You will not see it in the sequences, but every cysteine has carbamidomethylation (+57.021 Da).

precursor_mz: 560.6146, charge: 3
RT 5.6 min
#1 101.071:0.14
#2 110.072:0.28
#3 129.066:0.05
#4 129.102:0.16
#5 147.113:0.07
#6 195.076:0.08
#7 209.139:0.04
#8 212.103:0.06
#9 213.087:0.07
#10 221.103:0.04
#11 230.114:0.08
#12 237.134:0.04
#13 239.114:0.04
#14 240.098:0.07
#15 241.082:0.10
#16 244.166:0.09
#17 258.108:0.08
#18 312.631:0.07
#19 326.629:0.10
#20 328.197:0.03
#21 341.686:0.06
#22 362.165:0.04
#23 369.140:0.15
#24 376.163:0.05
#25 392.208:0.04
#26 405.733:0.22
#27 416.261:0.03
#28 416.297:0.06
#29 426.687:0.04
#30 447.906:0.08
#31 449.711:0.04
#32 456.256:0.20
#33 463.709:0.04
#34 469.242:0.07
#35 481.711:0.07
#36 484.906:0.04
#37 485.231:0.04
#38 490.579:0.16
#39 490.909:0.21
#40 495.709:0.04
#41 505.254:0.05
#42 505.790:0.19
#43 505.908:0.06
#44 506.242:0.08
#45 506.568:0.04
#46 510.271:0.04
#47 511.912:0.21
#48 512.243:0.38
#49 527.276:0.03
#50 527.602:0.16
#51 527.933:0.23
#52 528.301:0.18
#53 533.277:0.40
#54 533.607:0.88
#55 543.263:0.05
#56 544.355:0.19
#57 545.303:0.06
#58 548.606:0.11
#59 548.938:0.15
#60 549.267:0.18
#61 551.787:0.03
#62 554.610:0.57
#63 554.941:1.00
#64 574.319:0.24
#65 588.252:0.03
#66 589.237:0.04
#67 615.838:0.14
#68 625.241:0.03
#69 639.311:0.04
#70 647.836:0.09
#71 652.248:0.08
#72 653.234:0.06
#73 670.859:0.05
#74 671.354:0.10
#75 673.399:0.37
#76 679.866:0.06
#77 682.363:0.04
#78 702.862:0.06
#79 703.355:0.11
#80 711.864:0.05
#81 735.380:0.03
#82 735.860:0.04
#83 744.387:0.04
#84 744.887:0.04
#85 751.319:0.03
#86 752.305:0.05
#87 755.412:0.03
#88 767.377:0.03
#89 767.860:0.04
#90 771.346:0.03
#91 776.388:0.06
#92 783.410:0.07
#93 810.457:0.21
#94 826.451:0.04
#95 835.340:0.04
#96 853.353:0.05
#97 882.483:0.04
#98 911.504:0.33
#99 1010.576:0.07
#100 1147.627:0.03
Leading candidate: QEQM(+15.99)HVTHEQIRK
Confidence: high
Modified residues: oxidation on M4 | Elemental formula: C69H114N24O23S | Intensity explained: 53% | Cleavages seen: 11 of 12 | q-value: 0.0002 | Protein match: Titin (TTN, Q8WZ42) | Location: 503-515 | Precursor neutral mass: 1678.822 Da
Labelled peaks:
147.113	y1
416.297	y3
544.355	y4
673.399	y5
810.457	y6
405.733	y6^2
911.504	y7
456.256	y7^2
1010.576	y8
505.790	y8^2
1147.627	y9
574.319	y9^2
647.836	y10^2
711.864	y11^2
776.388	y12^2
258.108	b2
129.102	y1-H2O
328.197	y5-H2O^2
615.838	y10-CH4SO^2
679.866	y11-CH4SO^2
702.862	y11-H2O^2
703.355	y11-NH3^2
744.387	y12-CH4SO^2
240.098	b2-H2O
241.082	b2-NH3
369.140	b3-NH3
652.248	b5-H2O
653.234	b5-NH3
326.629	b5-H2O^2
751.319	b6-H2O
752.305	b6-NH3
376.163	b6-H2O^2
853.353	b7-NH3
426.687	b7-H2O^2
495.709	b8-NH3^2
101.071	a1
230.114	a2
554.610	precursor-H2O^3
554.941	precursor-NH3^3
209.139	internal HV-CO
221.103	internal TH-H2O
237.134	internal HV
239.114	internal TH
110.072	imm(H)
744.887	y12-CH4SO^2+i

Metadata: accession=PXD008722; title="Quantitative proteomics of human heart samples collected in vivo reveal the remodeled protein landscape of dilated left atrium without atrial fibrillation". Sample species: Homo sapiens. The digestion used trypsin. MS/MS on Q Exactive, fragmentation by HCD.